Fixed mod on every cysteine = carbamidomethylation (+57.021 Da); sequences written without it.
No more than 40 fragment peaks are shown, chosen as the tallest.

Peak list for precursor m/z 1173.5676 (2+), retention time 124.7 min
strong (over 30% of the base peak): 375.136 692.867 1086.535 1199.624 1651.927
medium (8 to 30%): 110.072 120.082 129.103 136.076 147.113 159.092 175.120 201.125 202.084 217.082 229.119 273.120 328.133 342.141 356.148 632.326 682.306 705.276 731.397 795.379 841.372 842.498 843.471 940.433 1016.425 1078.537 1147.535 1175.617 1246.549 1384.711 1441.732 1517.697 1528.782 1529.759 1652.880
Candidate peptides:
1. SNASETDLSEILPEEVEEQVK (confidence 99%)
Mods: none | Matched intensity: 42% | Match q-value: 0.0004 | Observed mass: 2345.121 Da
Peak assignments: 129.103 is y1-H2O | 147.113 is y1 | 202.084 is b2 | 273.120 is b3 | 342.141 is b4-H2O | 356.148 is int(PEE) | 632.326 is y5 | 705.276 is b7 | 731.397 is y6 | 1016.425 is b10-H2O | 1086.535 is y9 | 1147.535 is b11 | 1199.624 is y10 | 1441.732 is y12 | 1528.782 is y13

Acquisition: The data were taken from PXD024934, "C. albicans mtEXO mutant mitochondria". The sample was obtained from Candida albicans. Recorded for this sample: material: isolated mitochondria; extract: FASP trypsin digest. Cleaved with trypsin. Acquisition: HCD on LTQ Orbitrap Elite.